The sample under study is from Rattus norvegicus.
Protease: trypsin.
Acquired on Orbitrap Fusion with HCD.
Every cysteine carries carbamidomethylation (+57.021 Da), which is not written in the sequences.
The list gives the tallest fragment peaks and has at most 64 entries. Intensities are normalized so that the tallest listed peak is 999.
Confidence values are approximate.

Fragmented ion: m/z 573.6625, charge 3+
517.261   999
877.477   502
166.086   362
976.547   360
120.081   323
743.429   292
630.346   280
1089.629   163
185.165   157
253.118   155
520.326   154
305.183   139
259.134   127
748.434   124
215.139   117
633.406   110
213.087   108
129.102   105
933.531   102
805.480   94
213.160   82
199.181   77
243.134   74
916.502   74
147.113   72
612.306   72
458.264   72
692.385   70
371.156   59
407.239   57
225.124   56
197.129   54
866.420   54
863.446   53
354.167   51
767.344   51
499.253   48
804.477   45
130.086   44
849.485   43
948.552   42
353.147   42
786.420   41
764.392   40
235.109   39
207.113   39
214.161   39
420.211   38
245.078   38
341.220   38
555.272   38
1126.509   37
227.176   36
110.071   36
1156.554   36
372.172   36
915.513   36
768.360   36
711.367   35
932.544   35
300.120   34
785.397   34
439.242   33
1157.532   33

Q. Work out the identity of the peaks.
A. y(5) at 517.261 | b(8) at 877.477 | b(9) at 976.547 | y(7) at 743.429 | y(6) at 630.346 | b(10) at 1089.629 | int VI-CO at 185.165 | b(5) at 520.326 | y(3) at 305.183 | y(5)++ at 259.134 | b(7) at 748.434 | b(6) at 633.406 | int PD at 213.087 | a(2) at 129.102 | int VI at 213.160 | int LI-CO at 199.181 | y(1) at 147.113 | int PDSA at 371.156 | b(4) at 407.239 | y(5)-H2O at 499.253 | y(1)-NH3 at 130.086 | a(8) at 849.485 | a(9) at 948.552 | y(4) at 420.211 | int DE at 245.078 | int LI at 227.176 | imm. H at 110.071 | int PDS at 300.120 | b(8)++ at 439.242

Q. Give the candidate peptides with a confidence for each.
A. GVIHLIDEVLIPDSAK
Estimated confidence: 0.99
Could also be: none

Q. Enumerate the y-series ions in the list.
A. y1, y3, y4, y5, y6 and y7.

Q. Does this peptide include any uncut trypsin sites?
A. None.

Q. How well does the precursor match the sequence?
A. Since the calculated m/z is 573.6611, the error works out to +2.5 ppm.